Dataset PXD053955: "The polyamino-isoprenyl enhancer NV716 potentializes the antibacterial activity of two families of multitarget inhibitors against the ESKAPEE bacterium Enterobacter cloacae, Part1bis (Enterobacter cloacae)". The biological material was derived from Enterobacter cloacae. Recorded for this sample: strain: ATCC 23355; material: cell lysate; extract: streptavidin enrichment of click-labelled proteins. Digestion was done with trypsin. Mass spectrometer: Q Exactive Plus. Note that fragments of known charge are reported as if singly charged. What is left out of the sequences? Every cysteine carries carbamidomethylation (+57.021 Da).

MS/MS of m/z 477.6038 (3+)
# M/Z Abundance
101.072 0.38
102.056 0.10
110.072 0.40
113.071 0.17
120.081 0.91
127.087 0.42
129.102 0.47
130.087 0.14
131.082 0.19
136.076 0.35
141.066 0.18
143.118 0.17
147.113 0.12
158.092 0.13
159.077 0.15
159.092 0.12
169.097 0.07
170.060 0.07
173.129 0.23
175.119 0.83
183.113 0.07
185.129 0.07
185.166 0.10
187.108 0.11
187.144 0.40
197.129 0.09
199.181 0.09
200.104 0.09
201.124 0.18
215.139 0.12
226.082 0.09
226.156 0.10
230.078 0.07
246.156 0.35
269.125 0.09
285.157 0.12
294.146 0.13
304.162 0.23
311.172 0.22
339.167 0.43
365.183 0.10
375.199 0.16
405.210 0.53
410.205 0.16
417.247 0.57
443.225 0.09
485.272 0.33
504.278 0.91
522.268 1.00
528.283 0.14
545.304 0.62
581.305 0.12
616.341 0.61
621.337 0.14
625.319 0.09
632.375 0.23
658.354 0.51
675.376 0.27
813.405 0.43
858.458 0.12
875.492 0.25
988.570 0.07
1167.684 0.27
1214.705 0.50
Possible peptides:
  GTQGVISIK[+43.0058]VTER (prob. 0.90)
PTMs: carbamylation on K9
Calculated monoisotopic mass: 1429.7889 Da
Share of listed intensity explained: 30%
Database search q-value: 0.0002
Residues the ladder does not order: G1-T2, Q3-V5, S7-I8
Marked peaks:
* 175.119 = y1
* 304.162 = y2
* 405.210 = y3
* 504.278 = y4
* 675.376 = y5
* 875.492 = y7
* 988.570 = y8
* 159.077 = b2
* 443.225 = b5
* 158.092 = y1-NH3
* 658.354 = y5-NH3
* 141.066 = b2-H2O
* 269.125 = b3-H2O
* 131.082 = a2
* 285.157 = int QGV
* 101.072 = immonium Q
* 102.056 = immonium E